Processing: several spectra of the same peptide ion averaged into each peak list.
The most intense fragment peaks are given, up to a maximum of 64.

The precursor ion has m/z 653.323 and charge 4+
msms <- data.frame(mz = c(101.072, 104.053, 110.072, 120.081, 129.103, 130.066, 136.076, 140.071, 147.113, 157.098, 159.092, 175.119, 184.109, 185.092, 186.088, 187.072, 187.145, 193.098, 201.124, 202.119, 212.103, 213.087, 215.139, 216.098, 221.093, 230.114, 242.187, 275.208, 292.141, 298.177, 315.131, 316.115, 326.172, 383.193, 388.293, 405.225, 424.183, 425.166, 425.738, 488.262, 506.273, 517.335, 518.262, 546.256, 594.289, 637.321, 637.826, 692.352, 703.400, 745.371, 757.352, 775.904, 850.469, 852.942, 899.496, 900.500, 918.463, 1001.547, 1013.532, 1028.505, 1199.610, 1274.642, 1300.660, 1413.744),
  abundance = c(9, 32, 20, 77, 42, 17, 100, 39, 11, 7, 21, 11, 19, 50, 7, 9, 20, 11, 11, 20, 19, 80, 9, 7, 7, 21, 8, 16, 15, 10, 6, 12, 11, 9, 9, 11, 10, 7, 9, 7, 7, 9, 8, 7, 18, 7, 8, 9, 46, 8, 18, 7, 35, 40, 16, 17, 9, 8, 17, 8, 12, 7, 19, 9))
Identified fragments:
m/z 136.076: imm(Y)
m/z 213.087: b2-NH3
m/z 120.081: imm(F)
m/z 703.400: y6
m/z 129.103: y1-H2O
m/z 852.942: y14²⁺
m/z 850.469: y7
m/z 104.053: imm(M)
m/z 230.114: b2
m/z 159.092: imm(W)
m/z 202.119: a2
m/z 110.072: imm(H)
m/z 187.145: internal LT-CO
m/z 1300.660: y10
m/z 212.103: b2-H2O
m/z 757.352: b7-H2O
m/z 594.289: b6-H2O
m/z 1013.532: y8
m/z 275.208: y2
m/z 292.141: internal PGH
m/z 1199.610: y9
m/z 316.115: internal GEE
m/z 147.113: y1
m/z 193.098: internal GY-CO
m/z 405.225: internal PGHL
m/z 326.172: internal PDI
m/z 424.183: b4-H2O
m/z 918.463: y15²⁺
m/z 388.293: y3
m/z 425.738: y7²⁺
m/z 215.139: internal LT
m/z 517.335: y4
m/z 101.072: a1
m/z 383.193: internal PDIG
m/z 1413.744: y11
m/z 692.352: internal PGHLTW
m/z 187.072: internal GE
m/z 1028.505: y17²⁺
m/z 242.187: internal LK
m/z 221.093: internal GY
m/z 546.256: internal PDIGY
m/z 506.273: internal PGHLT
m/z 425.166: b4-NH3
m/z 775.904: y12²⁺
Assignment: QTPDIGYMPGHLTWYFGEELKK
Match confidence: firm, 99%
PTMs: none; Chemical formula: C122H176N28O34S; Calculated monoisotopic mass: 2609.2624 Da; Bond coverage: 15 of 21; Order taken from the database: Q1-T2, P3-I5, G6-Y7, P9-G10, G17-E18

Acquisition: Material from Escherichia coli was analysed. Fragment ions were generated by HCD.